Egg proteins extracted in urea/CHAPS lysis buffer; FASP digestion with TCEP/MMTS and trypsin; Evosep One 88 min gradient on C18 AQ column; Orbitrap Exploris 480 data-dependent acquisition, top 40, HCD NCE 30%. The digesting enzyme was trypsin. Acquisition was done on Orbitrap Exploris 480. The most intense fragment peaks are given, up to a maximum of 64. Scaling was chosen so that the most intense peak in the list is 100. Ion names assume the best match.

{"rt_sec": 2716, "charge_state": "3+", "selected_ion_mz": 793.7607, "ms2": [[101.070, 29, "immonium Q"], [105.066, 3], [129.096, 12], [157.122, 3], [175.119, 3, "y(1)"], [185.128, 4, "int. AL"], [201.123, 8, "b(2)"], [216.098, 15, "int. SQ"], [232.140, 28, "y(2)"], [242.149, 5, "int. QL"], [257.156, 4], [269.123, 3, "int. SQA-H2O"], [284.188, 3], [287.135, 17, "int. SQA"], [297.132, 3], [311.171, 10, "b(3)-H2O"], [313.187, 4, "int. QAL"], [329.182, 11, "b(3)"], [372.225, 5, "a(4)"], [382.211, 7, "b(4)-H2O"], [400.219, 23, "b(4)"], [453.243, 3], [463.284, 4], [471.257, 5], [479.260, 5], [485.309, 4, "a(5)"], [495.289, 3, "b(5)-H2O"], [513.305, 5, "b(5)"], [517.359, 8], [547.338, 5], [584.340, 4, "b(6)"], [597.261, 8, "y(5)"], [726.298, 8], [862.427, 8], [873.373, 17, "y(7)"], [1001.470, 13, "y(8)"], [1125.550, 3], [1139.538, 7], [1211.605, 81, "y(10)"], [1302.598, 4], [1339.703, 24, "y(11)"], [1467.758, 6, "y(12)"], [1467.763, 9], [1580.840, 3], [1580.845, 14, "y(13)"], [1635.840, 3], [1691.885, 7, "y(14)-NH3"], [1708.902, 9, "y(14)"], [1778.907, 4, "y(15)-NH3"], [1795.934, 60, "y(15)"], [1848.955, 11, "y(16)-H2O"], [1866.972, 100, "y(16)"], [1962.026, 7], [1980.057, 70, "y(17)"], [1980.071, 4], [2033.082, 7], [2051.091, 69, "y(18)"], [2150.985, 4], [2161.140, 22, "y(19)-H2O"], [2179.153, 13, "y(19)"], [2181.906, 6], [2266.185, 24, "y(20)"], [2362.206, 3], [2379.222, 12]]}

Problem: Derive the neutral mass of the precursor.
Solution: The neutral mass is 2378.260 Da, from (m/z − 1.00728) × 3.

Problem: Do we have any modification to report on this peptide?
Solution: Yes. Modification entry: deamidation on N19.

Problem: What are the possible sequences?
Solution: LSQALASQLQKPIKFEYSN[Deamidated]GR, probability 0.98

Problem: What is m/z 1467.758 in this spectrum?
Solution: The m/z 1467.758 peak is y(12), meaning the last 12 residues (QKPIKFEYSNGR), charge 1+.

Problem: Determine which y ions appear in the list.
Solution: y1, y2, y5, y7, y8, y10, y11, y12, y13, y14, y15, y16, y17, y18, y19 and y20.

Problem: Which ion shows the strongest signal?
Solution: Peak m/z 1866.972 -> y(16): the last 16 residues (ASQLQKPIKFEYSNGR), charge 1+.

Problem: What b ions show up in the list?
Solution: b2, b3, b4, b5 and b6.